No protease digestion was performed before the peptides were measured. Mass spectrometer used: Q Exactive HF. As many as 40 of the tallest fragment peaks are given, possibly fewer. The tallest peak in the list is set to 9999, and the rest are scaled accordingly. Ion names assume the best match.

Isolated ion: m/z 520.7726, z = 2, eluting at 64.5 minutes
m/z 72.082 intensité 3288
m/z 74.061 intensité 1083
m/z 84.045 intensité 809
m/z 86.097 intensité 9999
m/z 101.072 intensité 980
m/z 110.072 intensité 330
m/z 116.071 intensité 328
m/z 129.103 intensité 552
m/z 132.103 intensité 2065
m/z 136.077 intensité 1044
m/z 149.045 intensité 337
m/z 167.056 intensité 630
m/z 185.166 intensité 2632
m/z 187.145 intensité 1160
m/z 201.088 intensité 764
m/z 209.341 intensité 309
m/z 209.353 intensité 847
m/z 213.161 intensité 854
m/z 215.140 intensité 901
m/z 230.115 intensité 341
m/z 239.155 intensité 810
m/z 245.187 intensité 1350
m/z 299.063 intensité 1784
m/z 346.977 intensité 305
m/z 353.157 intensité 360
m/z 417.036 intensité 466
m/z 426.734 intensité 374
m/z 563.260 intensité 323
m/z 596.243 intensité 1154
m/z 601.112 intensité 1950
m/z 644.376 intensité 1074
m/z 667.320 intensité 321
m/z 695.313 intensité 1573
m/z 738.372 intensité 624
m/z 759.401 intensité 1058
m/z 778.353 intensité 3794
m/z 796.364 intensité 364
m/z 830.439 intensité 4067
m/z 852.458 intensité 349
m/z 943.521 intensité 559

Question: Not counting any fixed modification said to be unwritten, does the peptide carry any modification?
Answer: No, none to report.

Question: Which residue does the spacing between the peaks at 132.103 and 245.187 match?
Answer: Spacing 113.084 -> leucine or isoleucine (L/I), residue mass 113.084.

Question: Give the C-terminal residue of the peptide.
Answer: Leucine or isoleucine, written L/I.

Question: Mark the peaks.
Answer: y1 +L at 132.10; y2 +L at 245.19; b3 +SQH at 353.16; b5 +DQ at 596.24; b6 +V at 695.31; b7 +T at 796.36; b7-H2O at 778.35; a6 at 667.32; int. TL-CO at 187.15; int. TL at 215.14; Imm-V at 72.08; Imm-T at 74.06; Imm-Q-NH3 at 84.05; Imm-L/I at 86.10; Imm-Q at 101.07; Imm-H at 110.07

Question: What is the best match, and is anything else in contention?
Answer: SQHDQVTLL
ID confidence: near certain

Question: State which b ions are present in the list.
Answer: b3, b5, b6 and b7.

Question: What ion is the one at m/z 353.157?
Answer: Ion b3 is the peak at m/z 353.157: the first 3 residues (SQH), charge 1+.